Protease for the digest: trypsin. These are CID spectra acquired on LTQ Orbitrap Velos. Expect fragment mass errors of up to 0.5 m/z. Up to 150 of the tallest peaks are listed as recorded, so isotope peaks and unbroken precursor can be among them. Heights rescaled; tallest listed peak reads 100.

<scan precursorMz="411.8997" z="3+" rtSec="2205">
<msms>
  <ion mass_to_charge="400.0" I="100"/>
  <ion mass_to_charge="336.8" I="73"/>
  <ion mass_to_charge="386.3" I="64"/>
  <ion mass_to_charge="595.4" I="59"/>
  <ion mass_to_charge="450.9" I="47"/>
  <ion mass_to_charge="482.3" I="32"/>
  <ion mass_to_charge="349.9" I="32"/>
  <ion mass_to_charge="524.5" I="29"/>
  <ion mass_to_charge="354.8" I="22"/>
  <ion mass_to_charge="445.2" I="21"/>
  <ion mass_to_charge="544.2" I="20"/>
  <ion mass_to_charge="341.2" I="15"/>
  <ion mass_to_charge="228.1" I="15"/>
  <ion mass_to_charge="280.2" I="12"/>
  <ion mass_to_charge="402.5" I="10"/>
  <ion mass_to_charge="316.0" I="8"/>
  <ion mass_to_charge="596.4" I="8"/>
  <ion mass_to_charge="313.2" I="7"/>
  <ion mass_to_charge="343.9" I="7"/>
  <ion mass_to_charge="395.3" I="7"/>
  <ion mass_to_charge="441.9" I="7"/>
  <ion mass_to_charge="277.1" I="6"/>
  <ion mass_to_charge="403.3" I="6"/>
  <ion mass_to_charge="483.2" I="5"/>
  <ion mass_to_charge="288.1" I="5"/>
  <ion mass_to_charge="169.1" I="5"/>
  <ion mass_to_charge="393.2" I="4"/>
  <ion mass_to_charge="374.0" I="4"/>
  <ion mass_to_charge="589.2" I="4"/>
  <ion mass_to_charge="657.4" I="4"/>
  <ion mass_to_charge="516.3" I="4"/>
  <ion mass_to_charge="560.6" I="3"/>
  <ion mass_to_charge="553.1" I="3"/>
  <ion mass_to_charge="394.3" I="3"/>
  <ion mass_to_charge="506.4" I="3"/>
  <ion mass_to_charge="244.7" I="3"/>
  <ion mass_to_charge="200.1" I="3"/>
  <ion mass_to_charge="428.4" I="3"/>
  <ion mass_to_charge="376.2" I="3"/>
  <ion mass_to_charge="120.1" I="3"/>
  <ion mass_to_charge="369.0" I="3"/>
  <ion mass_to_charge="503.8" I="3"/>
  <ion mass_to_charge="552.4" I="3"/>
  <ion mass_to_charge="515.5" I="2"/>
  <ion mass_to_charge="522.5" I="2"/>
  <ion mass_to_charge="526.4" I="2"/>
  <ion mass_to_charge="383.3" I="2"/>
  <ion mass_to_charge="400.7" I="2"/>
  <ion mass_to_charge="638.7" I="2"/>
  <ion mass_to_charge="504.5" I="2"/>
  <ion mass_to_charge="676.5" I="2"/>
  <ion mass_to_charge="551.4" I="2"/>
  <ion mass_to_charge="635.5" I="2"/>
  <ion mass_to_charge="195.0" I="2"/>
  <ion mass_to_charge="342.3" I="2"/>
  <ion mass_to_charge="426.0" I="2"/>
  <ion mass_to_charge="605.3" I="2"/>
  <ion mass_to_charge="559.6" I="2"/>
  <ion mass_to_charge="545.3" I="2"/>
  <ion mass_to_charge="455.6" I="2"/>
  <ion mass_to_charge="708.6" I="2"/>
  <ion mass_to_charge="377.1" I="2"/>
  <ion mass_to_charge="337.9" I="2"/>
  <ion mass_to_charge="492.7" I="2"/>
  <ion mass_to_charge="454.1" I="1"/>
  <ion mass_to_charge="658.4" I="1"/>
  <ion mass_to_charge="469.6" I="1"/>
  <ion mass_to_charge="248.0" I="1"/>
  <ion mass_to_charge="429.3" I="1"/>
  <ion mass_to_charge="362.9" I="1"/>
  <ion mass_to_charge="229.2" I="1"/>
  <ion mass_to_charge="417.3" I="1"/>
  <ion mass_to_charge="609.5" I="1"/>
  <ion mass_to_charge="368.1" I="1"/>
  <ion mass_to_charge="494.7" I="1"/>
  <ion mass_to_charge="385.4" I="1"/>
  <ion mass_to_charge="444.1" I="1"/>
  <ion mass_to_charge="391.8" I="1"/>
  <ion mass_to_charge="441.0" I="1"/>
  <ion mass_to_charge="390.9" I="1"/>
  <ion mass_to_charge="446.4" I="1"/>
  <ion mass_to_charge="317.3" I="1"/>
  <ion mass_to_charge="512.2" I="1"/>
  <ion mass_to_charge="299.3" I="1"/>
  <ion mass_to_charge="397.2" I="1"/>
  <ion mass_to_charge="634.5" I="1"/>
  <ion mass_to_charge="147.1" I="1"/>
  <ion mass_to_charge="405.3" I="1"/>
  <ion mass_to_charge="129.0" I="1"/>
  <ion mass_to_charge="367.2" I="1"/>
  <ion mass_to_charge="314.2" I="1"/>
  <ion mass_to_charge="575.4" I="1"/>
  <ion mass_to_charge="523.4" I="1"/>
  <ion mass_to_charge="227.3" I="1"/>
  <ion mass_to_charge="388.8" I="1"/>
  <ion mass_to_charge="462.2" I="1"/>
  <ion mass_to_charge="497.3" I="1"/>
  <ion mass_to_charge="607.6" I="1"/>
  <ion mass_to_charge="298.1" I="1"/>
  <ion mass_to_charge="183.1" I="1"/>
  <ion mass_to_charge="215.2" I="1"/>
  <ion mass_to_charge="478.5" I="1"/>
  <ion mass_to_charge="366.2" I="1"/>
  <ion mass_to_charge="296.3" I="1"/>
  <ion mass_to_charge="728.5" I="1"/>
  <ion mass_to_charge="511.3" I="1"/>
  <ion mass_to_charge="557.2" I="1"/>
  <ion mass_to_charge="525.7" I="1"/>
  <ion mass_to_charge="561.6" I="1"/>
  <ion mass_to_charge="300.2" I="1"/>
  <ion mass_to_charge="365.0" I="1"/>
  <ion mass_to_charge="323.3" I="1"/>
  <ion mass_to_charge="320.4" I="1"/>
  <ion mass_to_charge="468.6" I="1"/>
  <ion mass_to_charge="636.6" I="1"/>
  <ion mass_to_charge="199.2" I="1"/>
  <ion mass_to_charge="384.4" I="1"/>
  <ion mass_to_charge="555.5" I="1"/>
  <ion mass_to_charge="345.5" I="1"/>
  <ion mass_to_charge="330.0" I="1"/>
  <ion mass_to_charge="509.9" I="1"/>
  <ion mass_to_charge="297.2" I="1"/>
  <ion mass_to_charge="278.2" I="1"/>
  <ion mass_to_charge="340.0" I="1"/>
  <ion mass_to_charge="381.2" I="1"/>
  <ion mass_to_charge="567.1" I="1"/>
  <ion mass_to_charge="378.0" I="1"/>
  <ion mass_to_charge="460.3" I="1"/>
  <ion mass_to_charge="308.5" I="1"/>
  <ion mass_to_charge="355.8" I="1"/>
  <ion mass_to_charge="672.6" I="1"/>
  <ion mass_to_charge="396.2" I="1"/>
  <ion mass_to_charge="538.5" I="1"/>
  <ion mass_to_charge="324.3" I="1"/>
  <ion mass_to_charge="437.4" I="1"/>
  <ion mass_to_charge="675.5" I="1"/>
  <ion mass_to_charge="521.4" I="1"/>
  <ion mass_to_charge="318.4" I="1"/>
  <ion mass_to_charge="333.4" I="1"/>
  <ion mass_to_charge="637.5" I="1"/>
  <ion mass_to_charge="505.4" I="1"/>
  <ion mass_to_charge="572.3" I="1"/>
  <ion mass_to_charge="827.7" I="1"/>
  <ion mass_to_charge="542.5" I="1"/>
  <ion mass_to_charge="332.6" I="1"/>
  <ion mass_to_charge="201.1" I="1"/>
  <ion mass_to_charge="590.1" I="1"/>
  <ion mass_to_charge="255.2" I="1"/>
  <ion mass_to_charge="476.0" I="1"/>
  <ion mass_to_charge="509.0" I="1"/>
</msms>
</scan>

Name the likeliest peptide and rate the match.
EGFEVLAVNKK
P(correct): 99%
Competing matches: none found

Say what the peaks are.
336.8 y6++
386.3 y7++
450.9 y8++
349.9 y9+++
524.5 y9++
445.2 b4-H2O+
280.2 y5++
316.0 b3-H2O+
169.1 b2-H2O+
553.1 y10++
120.1 immonium F
446.4 b4-H2O+ isotope